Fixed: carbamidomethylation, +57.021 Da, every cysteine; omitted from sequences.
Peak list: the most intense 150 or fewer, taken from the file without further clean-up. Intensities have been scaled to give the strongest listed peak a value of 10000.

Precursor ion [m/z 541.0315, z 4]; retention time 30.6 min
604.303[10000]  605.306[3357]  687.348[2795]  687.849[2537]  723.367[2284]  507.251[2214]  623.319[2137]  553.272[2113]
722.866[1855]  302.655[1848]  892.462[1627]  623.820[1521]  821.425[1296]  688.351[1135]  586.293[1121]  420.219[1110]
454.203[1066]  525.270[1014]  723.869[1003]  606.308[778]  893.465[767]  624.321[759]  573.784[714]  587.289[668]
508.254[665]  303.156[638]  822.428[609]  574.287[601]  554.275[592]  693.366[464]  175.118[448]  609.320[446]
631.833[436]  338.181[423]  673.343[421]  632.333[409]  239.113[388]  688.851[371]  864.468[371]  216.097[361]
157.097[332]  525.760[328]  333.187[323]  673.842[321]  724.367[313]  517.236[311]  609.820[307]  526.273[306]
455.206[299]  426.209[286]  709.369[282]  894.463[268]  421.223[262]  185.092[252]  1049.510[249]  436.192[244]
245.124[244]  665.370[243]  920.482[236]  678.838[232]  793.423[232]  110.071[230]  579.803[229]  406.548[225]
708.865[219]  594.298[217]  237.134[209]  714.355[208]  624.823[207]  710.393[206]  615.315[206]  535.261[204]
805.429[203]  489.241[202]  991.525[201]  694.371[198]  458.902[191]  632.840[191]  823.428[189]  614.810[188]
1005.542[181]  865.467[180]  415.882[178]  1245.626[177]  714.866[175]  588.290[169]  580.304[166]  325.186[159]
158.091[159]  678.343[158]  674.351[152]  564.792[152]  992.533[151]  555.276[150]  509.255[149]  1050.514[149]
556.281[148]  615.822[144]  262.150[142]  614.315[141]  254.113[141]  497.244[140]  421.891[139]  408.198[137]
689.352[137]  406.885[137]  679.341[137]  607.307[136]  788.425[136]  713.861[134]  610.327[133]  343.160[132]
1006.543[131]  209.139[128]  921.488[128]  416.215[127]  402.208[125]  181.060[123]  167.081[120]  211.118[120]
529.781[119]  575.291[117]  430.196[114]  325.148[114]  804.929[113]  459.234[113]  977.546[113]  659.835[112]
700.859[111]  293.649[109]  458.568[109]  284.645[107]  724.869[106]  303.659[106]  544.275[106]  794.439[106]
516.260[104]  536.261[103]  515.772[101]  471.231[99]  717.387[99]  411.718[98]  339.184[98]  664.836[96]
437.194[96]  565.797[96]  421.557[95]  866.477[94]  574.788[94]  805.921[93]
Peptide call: SQTHVPNREPVQALPSSASR
Match probability: 99%
PTMs: none; Precursor error: -3.1 ppm; Intensity explained: 76%; Backbone bonds with an ion: 14 of 19; Taxon: Homo sapiens
Annotation:
| m/z | ion |
|---|---|
| 175.118 | y1 |
| 262.150 | y2 |
| 333.187 | y3 |
| 420.219 | y4 |
| 507.251 | y5 |
| 604.303 | y6 |
| 302.655 | y6++ |
| 717.387 | y7 |
| 788.425 | y8 |
| 804.929 | y15++ |
| 216.097 | b2 |
| 454.203 | b4 |
| 553.272 | b5 |
| 1049.510 | b9 |
| 573.784 | b10++ |
| 1245.626 | b11 |
| 623.319 | b11++ |
| 415.882 | b11+++ |
| 687.348 | b12++ |
| 458.568 | b12+++ |
| 722.866 | b13++ |
| 158.091 | y1-NH3 |
| 245.124 | y2-NH3 |
| 402.208 | y4-H2O |
| 489.241 | y5-H2O |
| 586.293 | y6-H2O |
| 293.649 | y6-H2O++ |
| 436.192 | b4-H2O |
| 535.261 | b5-H2O |
| 614.315 | b11-H2O++ |
| 614.810 | b11-NH3++ |
| 678.343 | b12-H2O++ |
| 678.838 | b12-NH3++ |
| 713.861 | b13-H2O++ |
| 714.355 | b13-NH3++ |
| 426.209 | a4 |
| 157.097 | internal-PS-CO |
| 167.081 | internal-PS-H2O |
| 185.092 | internal-PS |
| 209.139 | internal-HV-CO |
| 211.118 | internal-TH-CO |
| 237.134 | internal-HV |
| 239.113 | internal-TH |
| 325.186 | internal-PVQ |
| 338.181 | internal-THV |
| 343.160 | internal-PSSA |
| 497.244 | internal-PNRE |
| 594.298 | internal-PNREP |
| 693.366 | internal-PNREPV |
| 110.071 | Imm-H |
| 303.156 | y6++ 13C |
| 303.659 | y6++ 13C2 |
| 339.184 | internal-THV 13C |
| 416.215 | b11+++ 13C |
| 421.223 | y4 13C |
| 437.194 | b4-H2O 13C |
| 455.206 | b4 13C |
| 508.254 | y5 13C |
| 509.255 | y5 13C2 |
| 536.261 | b5-H2O 13C |
| 554.275 | b5 13C |
| 555.276 | b5 13C2 |
| 574.287 | b10++ 13C |
| 574.788 | b10++ 13C2 |
| 575.291 | b10++ 13C3 |
| 605.306 | y6 13C |
| 606.308 | y6 13C2 |
| 607.307 | y6 13C3 |
| 615.315 | b11-NH3++ 13C |
| 623.820 | b11++ 13C |
| 624.321 | b11++ 13C2 |
| 624.823 | b11++ 13C3 |
| 679.341 | b12-NH3++ 13C |
| 687.849 | b12++ 13C |
| 688.351 | b12++ 13C2 |
| 688.851 | b12++ 13C3 |
| 694.371 | internal-PNREPV 13C |
| 723.367 | b13++ 13C |
| 723.869 | b13++ 13C2 |
| 724.367 | b13++ 13C3 |
| 805.429 | y15++ 13C |
| 1050.514 | b9 13C |

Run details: Origin (species): Homo sapiens. The sample was digested using trypsin. Fragmentation technique: HCD.